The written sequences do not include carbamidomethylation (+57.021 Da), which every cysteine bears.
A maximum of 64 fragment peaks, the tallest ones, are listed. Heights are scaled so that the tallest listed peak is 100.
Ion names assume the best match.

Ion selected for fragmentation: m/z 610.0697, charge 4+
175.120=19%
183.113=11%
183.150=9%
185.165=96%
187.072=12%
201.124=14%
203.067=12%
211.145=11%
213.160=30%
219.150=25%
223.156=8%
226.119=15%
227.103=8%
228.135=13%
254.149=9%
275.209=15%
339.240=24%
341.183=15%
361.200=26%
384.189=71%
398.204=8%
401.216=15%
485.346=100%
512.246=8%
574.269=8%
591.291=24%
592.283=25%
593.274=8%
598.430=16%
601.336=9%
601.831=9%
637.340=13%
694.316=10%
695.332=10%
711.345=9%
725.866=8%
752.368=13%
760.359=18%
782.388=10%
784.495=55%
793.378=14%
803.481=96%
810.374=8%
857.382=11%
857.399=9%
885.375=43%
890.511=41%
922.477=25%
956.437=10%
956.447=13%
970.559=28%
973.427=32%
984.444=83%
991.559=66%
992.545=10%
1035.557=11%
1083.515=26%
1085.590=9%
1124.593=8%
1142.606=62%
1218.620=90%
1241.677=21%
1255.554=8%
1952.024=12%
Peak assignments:
| m/z | ion |
|---|---|
| 275.21 | y2 |
| 485.35 | y4 |
| 598.43 | y5 |
| 784.50 | y7 |
| 970.56 | y9 |
| 1085.59 | y10 |
| 1142.61 | y11 |
| 1241.68 | y12 |
| 1952.02 | y18 |
| 213.16 | b2 |
| 1124.59 | y11-H2O |
| 401.22 | b8-H2O++ |
| 185.17 | a2 |
| 339.24 | int(PLK) |
| 711.35 | int(PVHDYV) |
Suggested sequence: IVSDAPVHDYVVGDGEGEIPLKK
How sure: 0.90
Modifications: none; Theoretical neutral mass: 2436.2537 Da; Intensity explained: 32%; Bonds covered: 10 of 22; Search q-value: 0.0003; Protein: DUF4191 domain-containing protein (SRIMR7_30015, A0ABY3Z7V4); Position in protein: 159-181; Protein's organism: Streptomyces rimosus; Order not fixed by the main ion series: I1-V2, S3-A5, P6-V11, G15-E16, G17-E18, P20-L21

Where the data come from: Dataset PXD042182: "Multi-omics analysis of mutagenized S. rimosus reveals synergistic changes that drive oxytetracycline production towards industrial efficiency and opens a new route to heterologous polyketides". Sample source (organism): Streptomyces rimosus subsp. rimosus. Experimental condition: material: cells. Proteins were cut into peptides with trypsin. Tandem mass spectra were obtained on Q Exactive HF. Note that fragments of known charge are reported as if singly charged.